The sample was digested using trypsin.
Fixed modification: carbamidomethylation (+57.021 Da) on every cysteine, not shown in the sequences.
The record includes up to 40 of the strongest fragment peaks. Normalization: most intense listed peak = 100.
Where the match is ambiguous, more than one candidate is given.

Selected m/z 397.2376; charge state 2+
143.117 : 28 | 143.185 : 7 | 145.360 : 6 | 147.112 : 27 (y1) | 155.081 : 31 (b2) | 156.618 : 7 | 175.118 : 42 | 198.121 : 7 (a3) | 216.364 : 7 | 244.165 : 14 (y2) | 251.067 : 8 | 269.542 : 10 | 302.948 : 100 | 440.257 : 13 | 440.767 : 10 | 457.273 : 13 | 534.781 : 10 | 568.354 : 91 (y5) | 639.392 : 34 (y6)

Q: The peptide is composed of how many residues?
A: Residue count: 8.

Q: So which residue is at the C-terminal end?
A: Lysine, written K.

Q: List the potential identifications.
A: GPAPARPK
Posterior probability: 98%
Also possible: nothing close